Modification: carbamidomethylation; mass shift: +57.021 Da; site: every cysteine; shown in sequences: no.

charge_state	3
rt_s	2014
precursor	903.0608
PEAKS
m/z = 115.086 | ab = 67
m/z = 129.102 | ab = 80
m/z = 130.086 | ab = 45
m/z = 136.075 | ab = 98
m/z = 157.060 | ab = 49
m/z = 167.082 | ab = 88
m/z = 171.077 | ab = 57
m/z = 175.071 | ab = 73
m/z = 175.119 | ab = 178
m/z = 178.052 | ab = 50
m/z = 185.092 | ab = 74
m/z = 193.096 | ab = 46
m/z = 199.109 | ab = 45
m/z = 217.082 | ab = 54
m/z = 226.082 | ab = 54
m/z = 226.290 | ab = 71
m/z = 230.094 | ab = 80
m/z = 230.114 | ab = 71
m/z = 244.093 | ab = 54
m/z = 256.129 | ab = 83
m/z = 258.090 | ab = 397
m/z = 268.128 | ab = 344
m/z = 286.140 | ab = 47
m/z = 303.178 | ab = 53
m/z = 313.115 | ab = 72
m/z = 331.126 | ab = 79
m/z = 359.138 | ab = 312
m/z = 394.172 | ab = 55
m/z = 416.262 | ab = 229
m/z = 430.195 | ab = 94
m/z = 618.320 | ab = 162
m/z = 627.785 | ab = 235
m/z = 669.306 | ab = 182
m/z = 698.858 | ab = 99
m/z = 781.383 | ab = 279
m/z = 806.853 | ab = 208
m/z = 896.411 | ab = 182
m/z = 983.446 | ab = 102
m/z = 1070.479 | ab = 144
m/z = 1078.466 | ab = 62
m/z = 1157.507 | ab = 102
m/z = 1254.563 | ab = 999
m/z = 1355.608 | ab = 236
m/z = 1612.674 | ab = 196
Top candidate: SSSSVTTSETQPCTPSSSDYSDLQR [99%]
Elemental formula: C107H171N31O49S | Monoisotopic mass: 2706.1563 Da | Error: +1.6 ppm | Explained intensity: 83% | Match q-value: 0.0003 | Protein: Vasodilator-stimulated phosphoprotein (VASP, P50552) | Organism: Homo sapiens | Neutral mass: 2706.161 Da | Order taken from the database: S3-Q11, P12-C13, S21-D22
Peak labels:
136.075: immonium Y
157.060: b2-H2O
167.082: int PS-H2O
175.071: b2
175.119: y1
185.092: int PS
199.109: int TP
217.082: int SE
230.094: int PC-CO
230.114: int TQ
244.093: b3-H2O
258.090: int PC
268.128: int TPS-H2O
286.140: int TPS
303.178: y2
331.126: b4-H2O
359.138: int PCT
416.262: y3
430.195: b5-H2O
618.320: y5
627.785: y11(2+)
669.306: y12-H2O(2+)
781.383: y6
806.853: y14(2+)
896.411: y7
983.446: y8
1070.479: y9
1157.507: y10
1254.563: y11
1355.608: y12

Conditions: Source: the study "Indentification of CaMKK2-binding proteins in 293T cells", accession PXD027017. Taxonomy: Homo sapiens. Sample conditions: strain: HEK293T; material: cells; genotype: Flag empty vector; treatment: pull-down control (Flag empty vector); extract: anti-Flag immunoprecipitate. Protein digestion was performed with trypsin. Fragmentation was carried out by HCD, with Q Exactive as the instrument.